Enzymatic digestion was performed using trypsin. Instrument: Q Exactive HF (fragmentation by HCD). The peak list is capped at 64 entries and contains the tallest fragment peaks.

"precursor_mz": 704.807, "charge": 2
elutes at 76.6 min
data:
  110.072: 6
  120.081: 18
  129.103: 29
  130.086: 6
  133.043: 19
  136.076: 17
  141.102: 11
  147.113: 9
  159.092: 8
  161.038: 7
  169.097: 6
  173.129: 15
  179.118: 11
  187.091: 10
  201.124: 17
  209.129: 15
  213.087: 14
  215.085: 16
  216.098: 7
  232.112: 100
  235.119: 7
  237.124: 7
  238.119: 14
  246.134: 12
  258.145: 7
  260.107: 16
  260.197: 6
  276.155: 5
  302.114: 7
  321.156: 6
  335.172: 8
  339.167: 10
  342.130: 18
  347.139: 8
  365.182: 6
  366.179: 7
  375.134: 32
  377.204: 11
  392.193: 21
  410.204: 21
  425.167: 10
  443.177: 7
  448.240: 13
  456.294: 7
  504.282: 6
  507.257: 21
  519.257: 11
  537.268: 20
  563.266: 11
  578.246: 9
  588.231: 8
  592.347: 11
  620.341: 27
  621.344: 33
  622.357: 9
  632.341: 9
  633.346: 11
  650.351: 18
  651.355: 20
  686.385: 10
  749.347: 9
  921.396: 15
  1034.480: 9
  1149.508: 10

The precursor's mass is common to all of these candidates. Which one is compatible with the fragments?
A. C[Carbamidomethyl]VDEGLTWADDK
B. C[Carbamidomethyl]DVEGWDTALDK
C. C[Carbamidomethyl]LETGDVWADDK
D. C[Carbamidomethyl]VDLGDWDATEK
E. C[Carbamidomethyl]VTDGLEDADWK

Pick D, C[Carbamidomethyl]VDLGDWDATEK. Per candidate, the matched b and y ions number 5 for A, 3 for B, 1 for C, 11 for D and 4 for E.

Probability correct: 0.99
Ions assigned: y1-H2O at 129.10, y1-NH3 at 130.09, a1 at 133.04, y1 at 147.11, imm(W) at 159.09, a2 at 232.11, y2-H2O at 258.15, b2 at 260.11, y2 at 276.16, a3 at 347.14, b3 at 375.13, y3 at 377.20, y4 at 448.24, y5 at 563.27, y6 at 749.35, y8 at 921.40, y9 at 1034.48, y10 at 1149.51